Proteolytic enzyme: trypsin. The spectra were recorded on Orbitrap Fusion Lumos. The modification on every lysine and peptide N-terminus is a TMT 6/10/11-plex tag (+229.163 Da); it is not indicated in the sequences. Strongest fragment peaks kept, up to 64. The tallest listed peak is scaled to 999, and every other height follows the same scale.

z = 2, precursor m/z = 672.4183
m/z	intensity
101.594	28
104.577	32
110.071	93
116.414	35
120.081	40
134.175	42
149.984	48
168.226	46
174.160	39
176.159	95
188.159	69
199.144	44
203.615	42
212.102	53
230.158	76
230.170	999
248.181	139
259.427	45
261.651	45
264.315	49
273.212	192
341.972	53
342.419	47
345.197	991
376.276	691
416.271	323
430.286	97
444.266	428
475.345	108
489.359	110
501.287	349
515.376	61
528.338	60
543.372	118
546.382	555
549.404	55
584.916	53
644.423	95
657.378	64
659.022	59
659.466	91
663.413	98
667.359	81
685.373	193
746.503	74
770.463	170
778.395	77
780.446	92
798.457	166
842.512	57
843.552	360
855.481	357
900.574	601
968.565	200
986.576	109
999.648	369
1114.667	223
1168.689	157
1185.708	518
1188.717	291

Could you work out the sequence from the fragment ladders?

A neutral mass of 1342.822 Da follows from the precursor at m/z 672.4183 with charge 2+.

The y ions, taken from the C-terminus, build up from water plus a proton (19.018):
y1 376.276: +357.258 = K(+229.16)
y2 489.359: +113.083 = L/I
y3 546.382: +57.023 = G
y4 659.466: +113.084 = L/I
y5 746.503: +87.037 = S
y6 843.552: +97.049 = P
y7 900.574: +57.022 = G
y8 999.648: +99.074 = V
Intact peptide (MH+) less the final y ion: 344.18 = D with the terminal +229.16

Series: b; read from: N-terminus; start: a proton (1.007):
b1 345.197: +344.190 = D with the terminal +229.16
b2 444.266: +99.069 = V
b3 501.287: +57.021 = G
b5 685.373: +184.086 = possibly P + S (order not shown)
b6 798.457: +113.084 = L/I
b7 855.481: +57.024 = G
b8 968.565: +113.084 = L/I
The gap from the last b ion to the whole peptide (MH+, less water) is 357.25, which corresponds to K(+229.16)

DVGPSLGLK is the matched peptide, and its calculated mass is 1342.823 Da. These steps cannot tell L from I.

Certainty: 99%
Peak annotations:
230.170 tag ion
345.197 b1
376.276 y1
416.271 a2
444.266 b2
489.359 y2
501.287 b3
546.382 y3
657.378 a5
659.466 y4
663.413 precursor-H2O²⁺
667.359 b5-H2O
685.373 b5
746.503 y5
770.463 a6
780.446 b6-H2O
798.457 b6
843.552 y6
855.481 b7
900.574 y7
968.565 b8
999.648 y8